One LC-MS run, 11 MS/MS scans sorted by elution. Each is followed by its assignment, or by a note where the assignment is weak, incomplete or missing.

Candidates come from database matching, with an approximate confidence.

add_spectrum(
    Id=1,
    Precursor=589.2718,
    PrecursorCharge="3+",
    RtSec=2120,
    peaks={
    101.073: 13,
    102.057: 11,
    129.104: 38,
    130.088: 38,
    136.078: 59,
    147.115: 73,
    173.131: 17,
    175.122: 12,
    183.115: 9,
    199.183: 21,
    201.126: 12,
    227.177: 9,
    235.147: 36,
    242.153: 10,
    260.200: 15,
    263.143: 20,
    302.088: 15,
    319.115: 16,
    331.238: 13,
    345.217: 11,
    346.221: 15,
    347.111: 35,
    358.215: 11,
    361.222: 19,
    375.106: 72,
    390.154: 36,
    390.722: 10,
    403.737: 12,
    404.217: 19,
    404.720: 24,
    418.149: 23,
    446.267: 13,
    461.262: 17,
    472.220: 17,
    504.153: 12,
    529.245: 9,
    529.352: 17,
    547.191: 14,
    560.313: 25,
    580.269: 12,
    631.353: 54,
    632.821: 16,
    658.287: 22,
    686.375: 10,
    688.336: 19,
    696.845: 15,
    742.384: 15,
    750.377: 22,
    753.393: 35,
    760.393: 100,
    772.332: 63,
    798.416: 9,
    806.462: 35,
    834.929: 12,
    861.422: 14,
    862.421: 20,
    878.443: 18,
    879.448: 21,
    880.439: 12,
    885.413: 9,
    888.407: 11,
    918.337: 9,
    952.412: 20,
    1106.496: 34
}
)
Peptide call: no confident match

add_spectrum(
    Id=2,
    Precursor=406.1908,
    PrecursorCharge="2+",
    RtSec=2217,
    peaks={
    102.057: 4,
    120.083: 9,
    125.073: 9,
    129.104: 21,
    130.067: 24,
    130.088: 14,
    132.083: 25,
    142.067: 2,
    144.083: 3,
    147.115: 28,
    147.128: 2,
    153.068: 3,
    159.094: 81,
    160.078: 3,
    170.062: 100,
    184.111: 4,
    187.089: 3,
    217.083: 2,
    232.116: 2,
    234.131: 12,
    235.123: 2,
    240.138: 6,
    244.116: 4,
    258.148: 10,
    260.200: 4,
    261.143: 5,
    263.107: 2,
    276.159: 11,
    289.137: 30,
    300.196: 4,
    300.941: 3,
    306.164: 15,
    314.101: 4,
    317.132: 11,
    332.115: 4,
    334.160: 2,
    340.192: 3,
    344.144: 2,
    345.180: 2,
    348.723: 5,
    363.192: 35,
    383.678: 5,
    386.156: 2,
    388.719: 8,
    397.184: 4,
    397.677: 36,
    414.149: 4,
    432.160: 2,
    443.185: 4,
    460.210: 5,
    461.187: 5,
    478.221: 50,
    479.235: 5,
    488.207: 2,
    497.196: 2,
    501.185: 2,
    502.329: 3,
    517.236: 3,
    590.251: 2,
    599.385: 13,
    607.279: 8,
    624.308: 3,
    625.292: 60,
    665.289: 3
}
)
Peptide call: none found

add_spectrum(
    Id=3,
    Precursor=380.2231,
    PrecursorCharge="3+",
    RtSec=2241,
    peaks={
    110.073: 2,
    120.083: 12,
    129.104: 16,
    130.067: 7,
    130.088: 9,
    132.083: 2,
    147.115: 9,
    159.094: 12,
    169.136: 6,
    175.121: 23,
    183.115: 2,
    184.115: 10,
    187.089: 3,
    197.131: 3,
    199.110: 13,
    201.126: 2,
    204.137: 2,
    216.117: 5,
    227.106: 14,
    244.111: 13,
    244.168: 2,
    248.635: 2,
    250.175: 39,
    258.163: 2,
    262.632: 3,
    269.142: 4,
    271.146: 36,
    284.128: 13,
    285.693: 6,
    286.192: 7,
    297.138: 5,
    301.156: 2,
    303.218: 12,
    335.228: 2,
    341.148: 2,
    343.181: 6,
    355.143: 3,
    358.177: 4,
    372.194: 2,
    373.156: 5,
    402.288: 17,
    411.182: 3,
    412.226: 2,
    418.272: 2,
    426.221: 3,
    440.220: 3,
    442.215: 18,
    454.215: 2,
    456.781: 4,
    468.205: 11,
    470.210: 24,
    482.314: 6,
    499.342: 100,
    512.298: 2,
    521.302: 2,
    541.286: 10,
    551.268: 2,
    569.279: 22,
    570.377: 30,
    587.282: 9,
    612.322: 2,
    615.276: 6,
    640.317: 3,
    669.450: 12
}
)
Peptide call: unidentified

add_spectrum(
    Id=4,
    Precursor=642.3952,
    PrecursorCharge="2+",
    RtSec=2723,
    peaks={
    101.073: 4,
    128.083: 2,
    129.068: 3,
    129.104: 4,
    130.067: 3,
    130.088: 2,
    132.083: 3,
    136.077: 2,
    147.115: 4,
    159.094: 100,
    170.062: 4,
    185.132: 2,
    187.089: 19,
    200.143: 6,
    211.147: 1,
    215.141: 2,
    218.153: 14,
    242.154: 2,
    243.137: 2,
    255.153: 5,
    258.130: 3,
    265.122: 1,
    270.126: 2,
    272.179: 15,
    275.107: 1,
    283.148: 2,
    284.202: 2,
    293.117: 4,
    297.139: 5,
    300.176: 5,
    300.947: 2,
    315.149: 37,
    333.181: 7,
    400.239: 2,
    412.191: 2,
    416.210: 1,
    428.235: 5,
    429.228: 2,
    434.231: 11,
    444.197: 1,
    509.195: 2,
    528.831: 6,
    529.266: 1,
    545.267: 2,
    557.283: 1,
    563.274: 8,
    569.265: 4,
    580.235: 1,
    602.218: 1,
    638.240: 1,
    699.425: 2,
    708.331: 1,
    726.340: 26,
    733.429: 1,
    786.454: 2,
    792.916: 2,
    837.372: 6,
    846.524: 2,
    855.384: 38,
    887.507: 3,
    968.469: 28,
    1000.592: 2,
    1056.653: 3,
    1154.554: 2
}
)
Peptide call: IAVITSPTGAVVR, probability 0.35
Fragment ions:
185.132	b(2)
284.202	b(3)
699.425	y(7)
786.454	y(8)
887.507	y(9)
1000.592	y(10)
Probably co-isolated: GAWLEYETDAK [z=2] - b(2) 129.068, y(1) 147.115, y(2) 218.153, b(3) 315.149, y(3) 333.181, b(4) 428.235, y(4) 434.231, b(5) 557.283, y(5) 563.274, y(6) 726.340, y(7) 855.384, y(8) 968.469, y(9) 1154.554

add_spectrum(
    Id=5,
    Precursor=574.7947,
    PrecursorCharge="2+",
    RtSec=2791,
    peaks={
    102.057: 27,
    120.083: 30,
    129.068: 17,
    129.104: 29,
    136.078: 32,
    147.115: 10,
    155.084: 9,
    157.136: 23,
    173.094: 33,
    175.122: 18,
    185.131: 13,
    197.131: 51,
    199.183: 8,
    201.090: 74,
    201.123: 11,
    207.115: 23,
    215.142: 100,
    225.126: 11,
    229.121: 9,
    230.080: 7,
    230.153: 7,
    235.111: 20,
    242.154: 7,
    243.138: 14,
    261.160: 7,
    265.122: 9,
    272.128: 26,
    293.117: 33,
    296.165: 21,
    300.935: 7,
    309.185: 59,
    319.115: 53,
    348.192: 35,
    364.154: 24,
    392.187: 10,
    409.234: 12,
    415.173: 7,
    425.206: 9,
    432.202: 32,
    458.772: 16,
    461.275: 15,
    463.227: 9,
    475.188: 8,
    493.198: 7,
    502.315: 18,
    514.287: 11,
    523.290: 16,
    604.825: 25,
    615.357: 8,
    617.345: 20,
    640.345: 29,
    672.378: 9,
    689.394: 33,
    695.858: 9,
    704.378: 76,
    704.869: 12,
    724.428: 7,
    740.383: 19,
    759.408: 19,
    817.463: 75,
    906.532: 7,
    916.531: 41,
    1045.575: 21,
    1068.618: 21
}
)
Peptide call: no confident match

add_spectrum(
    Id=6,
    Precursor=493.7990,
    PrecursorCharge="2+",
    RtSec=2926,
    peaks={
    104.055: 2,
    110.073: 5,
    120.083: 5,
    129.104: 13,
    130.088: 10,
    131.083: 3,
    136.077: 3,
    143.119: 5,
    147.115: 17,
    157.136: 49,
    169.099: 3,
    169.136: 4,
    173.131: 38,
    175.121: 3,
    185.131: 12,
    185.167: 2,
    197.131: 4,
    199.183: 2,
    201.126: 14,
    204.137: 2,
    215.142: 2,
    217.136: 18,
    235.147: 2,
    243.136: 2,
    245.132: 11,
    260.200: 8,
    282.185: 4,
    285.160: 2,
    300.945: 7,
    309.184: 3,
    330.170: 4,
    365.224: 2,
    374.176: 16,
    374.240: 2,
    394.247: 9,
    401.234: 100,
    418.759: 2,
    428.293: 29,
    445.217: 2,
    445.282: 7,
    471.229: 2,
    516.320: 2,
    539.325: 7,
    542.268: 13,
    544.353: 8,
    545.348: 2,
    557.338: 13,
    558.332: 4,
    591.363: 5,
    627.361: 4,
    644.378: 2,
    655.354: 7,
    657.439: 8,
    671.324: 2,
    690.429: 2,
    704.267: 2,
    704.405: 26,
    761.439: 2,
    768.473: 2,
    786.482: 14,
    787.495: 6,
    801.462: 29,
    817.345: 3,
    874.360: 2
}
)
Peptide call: unidentified

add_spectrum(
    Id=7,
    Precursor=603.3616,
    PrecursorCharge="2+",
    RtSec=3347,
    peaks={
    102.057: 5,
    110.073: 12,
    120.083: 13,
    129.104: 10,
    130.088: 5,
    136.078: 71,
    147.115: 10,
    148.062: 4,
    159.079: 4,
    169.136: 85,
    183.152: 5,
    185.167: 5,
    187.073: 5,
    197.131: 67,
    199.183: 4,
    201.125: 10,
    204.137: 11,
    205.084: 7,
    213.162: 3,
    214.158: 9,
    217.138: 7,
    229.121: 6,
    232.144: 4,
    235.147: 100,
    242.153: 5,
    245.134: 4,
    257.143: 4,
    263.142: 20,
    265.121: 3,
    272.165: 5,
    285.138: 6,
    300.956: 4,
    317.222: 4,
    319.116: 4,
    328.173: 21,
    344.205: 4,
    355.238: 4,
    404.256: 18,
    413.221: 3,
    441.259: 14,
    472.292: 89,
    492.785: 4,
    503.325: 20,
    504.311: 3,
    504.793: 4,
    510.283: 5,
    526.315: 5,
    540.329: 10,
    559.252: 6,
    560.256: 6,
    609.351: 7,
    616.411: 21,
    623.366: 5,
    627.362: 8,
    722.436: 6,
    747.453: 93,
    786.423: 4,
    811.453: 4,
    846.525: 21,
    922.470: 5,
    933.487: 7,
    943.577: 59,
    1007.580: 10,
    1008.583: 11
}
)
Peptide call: YVPVMIVSIGK, probability 0.99
Fragment ions:
129.104	y(1)-H2O
130.088	y(1)-NH3
136.078	imm Y
147.115	y(1)
169.136	int(VP-CO)
185.167	int(IV-CO)
197.131	int(VP)
201.125	int(SI)
204.137	y(2)
213.162	int(IV)
235.147	a(2)
245.134	b(2)-H2O
263.142	b(2)
317.222	y(3)
328.173	int(PVM)
344.205	int(VMI)
404.256	y(4)
441.259	b(4)-H2O
472.292	y(9)^2
503.325	y(5)
540.329	int(PVMIV)
616.411	y(6)
627.362	int(PVMIVS)
747.453	y(7)
846.525	y(8)
943.577	y(9)

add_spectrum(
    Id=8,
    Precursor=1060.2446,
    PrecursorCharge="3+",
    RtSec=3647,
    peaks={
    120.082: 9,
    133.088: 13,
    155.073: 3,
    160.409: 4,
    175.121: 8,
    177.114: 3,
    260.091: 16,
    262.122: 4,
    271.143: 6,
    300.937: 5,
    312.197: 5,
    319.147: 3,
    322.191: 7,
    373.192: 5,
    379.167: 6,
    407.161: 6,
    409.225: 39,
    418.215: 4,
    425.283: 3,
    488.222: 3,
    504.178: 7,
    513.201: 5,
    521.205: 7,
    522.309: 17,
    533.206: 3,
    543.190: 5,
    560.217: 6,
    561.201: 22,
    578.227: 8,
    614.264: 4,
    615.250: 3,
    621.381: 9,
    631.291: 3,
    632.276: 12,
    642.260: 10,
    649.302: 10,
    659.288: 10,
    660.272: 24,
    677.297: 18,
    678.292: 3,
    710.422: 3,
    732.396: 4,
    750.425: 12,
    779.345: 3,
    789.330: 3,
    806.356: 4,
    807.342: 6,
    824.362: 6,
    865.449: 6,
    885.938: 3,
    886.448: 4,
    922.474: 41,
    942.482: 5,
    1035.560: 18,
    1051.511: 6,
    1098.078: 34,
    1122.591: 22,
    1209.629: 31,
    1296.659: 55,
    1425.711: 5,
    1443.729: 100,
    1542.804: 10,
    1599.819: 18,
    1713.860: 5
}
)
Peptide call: no peptide assigned

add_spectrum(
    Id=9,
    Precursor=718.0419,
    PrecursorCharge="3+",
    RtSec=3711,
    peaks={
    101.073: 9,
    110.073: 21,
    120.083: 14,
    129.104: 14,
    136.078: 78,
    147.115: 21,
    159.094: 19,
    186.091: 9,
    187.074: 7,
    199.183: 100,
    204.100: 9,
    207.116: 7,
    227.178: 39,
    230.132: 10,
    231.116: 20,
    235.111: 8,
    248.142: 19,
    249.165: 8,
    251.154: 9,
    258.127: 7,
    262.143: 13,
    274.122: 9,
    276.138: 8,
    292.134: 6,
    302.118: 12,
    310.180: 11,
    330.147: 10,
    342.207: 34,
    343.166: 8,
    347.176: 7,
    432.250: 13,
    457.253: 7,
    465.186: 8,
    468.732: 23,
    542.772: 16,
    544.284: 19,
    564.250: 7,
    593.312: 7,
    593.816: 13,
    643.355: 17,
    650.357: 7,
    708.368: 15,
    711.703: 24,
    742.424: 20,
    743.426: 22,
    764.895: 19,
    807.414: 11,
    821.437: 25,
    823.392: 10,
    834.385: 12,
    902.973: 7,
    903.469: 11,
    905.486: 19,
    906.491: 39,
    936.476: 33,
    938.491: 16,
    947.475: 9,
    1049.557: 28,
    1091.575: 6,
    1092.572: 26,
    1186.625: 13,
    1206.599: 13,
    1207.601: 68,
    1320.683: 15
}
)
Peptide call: EFAYINDLHILEFATVEK, probability 0.50
Fragment ions:
110.073	imm H
120.083	imm F
136.078	imm Y
147.115	y(1)
330.147	b(3)-H2O
593.816	y(10)^2
650.357	y(11)^2
764.895	y(13)^2
821.437	y(14)^2
902.973	y(15)^2
903.469	y(15)^2 iso1
936.476	y(8)
938.491	y(16)^2
1049.557	y(9)
1186.625	y(10)

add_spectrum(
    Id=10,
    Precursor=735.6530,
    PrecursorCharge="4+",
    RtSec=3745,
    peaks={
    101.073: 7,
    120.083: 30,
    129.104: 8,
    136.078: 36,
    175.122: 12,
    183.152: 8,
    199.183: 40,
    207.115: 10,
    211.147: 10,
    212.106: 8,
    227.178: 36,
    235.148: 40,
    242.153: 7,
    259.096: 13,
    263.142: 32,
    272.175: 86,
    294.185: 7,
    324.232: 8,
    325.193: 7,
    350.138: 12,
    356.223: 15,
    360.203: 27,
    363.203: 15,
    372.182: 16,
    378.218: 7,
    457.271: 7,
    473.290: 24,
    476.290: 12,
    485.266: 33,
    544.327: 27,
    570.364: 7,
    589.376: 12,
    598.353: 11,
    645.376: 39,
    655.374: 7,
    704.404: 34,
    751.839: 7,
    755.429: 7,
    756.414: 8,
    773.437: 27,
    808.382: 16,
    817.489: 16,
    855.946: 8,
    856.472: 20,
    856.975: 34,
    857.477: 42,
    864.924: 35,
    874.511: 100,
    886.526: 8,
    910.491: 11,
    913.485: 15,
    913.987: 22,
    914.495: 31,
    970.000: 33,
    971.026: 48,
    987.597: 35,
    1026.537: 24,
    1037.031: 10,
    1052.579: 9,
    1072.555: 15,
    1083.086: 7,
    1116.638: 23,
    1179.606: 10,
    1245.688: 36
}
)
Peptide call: unassigned

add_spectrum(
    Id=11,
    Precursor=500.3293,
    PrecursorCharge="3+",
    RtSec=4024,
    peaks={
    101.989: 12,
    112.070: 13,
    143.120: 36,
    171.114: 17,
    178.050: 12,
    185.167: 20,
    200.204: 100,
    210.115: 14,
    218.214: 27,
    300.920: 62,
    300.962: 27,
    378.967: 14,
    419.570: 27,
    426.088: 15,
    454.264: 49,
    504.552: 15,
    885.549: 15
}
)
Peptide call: unassigned

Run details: Sample details: material: bacterial cells; medium: meat simulation medium; time: exponential growth phase. The peptides come from proteins digested with trypsin. Fragmentation: HCD; instrument: Q Exactive HF-X.